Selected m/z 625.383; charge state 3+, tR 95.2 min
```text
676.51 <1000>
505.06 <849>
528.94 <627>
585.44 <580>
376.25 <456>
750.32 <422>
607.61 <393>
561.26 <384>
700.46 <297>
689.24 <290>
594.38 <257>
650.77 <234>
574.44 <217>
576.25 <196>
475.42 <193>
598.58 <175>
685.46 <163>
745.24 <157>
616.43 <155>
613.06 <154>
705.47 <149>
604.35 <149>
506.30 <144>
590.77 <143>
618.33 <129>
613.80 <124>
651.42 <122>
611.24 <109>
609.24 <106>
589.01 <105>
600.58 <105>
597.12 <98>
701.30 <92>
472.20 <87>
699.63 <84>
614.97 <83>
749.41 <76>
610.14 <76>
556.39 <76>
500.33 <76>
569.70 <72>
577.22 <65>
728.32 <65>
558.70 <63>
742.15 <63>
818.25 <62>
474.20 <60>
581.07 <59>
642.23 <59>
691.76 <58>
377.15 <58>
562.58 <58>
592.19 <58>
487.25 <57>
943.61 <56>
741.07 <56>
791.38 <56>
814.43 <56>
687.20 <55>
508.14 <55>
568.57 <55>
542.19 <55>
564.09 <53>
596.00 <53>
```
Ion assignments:
* 376.25 = y1
* 377.15 = y1 M+1
* 472.20 = b6^2
* 505.06 = y2
* 528.94 = b7^2
* 585.44 = b8^2
* 618.33 = y3
* 676.51 = b10-H2O^2
* 685.46 = b10^2 or y10-H2O^2
* 700.46 = a4
* 705.47 = y4
* 728.32 = b4
* 750.32 = b11^2
* 943.61 = b6
Best hit: [+229.1629]-SK[+42.0106]LQSQLLSLEK[+229.1629]
How sure: secure
Calculated monoisotopic mass: 1873.1290 Da; Intensity explained: 46%; Backbone bonds with an ion: 7 of 11; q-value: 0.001; From protein: Dynamin-2 (DNM2, P50570); Taxon: Homo sapiens; Precursor neutral mass: 1873.127 Da; Order taken from the database: S1-Q4, S5-Q6

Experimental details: Organism of origin: Homo sapiens. Sample details: material: cells; health: high grade serous ovarian cancer; extract: acetyl-lysine peptide enrichment (acetylome); multiplexed conditions: cell line pairs (platinum-sensitive and resistant), carboplatin 8 h, 24 h or vehicle, plus bridge channel. Digest: trypsin. MS2 spectra: CID, acquired on Orbitrap Fusion. Expect fragment mass errors of up to 0.5 m/z.